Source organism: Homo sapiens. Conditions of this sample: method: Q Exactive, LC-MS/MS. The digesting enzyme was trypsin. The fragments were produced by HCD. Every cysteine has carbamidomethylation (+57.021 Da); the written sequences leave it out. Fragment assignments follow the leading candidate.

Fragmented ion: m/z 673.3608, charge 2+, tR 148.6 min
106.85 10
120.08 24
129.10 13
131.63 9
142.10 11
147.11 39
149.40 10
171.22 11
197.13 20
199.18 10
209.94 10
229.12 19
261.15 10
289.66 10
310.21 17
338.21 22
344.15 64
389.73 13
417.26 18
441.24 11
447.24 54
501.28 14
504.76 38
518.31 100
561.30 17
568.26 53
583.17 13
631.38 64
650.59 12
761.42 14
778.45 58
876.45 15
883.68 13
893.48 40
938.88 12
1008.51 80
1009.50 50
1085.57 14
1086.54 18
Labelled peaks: {"120.08": "immonium F", "129.10": "y1-H2O", "147.11": "y1", "197.13": "a2", "229.12": "internal ID", "261.15": "y2", "310.21": "a3", "338.21": "b3", "344.15": "internal IDD", "389.73": "y6(2+)", "417.26": "y3", "447.24": "y7(2+)", "501.28": "y4-NH3", "504.76": "y8(2+)", "518.31": "y4", "561.30": "y9(2+)", "568.26": "b5", "631.38": "y5", "761.42": "y6-NH3", "778.45": "y6", "876.45": "y7-NH3", "893.48": "y7", "1008.51": "y8", "1085.57": "b9"}
Proposed peptide: (-17.03)-QIIDDFITRNK - confident, 99%
Calculated mass: 1344.7038 Da
Matched intensity: 80%
Bonds covered: 9 of 10
Protein: DnaJ homolog subfamily C member 16 (DNAJC16, Q9Y2G8)
Location: 348-358
Observed mass: 1344.707 Da
Residues whose order the peaks leave open: Q1-I2